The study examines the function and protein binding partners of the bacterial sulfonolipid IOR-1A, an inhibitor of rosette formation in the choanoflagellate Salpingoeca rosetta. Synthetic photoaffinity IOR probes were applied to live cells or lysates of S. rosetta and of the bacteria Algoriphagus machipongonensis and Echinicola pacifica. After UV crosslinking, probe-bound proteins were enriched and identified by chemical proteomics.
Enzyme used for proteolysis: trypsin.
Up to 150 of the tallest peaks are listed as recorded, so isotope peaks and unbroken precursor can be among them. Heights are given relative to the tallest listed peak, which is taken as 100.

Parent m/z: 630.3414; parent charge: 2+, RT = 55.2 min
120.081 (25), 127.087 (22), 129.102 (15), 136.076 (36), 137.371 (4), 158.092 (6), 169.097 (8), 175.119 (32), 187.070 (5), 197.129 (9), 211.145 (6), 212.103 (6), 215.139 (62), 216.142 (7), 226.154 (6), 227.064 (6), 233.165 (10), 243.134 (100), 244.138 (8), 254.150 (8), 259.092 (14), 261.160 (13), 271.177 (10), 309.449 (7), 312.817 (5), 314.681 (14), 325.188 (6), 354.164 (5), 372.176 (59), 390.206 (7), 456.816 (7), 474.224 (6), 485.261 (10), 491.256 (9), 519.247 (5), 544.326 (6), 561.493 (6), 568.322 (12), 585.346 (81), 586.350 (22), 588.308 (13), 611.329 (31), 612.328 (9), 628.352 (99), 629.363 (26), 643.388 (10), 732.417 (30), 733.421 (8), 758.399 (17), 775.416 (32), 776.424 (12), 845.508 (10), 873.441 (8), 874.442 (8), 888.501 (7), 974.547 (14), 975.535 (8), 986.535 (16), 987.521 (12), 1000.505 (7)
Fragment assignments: 175.119 y_1+ +R, 628.352 y_5+, 314.681 y_5++, 775.416 y_6+ +F, 888.501 y_7+ +L, 243.134 b_2+ +LE, 372.176 b_3+ +E, 485.261 b_4+ +L, 158.092 y_1-NH3+, 611.329 y_5-NH3+, 758.399 y_6-NH3+, 354.164 b_3-H2O+, 215.139 a_2+, 169.097 int PA, 233.165 int LF-CO, 259.092 int EE, 261.160 int LF, 519.247 int EELF, 120.081 immonium F, 216.142 a_2+ iso1, 244.138 b_2+ iso1, 612.328 y_5-NH3+ iso1, 776.424 y_6+ iso1
Candidate peptides: {"LEELFPANK[Carbamyl]R": "85%"}
PTMs: carbamylation on K9
Calculated mass: 1258.6670 Da
Precursor mass error: +1.0 ppm
Share of listed intensity explained: 55%
Bonds covered: 5 of 9
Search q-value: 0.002
Neutral mass: 1258.668 Da